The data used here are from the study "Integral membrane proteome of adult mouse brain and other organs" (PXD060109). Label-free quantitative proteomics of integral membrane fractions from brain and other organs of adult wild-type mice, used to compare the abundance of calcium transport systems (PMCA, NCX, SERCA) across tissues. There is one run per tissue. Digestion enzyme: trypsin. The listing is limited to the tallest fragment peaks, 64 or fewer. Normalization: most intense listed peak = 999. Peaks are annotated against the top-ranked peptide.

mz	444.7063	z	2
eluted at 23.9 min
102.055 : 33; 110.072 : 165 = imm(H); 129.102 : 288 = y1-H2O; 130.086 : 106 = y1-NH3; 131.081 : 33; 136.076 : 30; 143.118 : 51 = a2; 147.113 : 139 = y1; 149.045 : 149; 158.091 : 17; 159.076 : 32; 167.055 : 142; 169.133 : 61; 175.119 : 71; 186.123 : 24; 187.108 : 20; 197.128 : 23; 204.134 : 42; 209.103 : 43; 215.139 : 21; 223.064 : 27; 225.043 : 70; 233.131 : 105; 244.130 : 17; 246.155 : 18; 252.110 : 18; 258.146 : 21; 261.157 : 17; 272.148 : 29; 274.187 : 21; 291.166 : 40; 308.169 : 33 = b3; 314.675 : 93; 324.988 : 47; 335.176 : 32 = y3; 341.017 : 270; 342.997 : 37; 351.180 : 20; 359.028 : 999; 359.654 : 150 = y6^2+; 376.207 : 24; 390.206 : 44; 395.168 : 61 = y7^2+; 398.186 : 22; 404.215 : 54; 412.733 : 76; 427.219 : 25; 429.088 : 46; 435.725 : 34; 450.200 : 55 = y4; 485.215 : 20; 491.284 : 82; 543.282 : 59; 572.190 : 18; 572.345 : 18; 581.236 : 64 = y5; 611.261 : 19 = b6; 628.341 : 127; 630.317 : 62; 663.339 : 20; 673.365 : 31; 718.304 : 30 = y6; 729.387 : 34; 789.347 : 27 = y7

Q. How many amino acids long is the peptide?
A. Peptide length = 8 residues.

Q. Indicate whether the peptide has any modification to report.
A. Yes: deamidation on N5.

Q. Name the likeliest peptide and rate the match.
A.
  VAHMN(+0.98)GMK - 98%

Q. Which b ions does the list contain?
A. b3 and b6.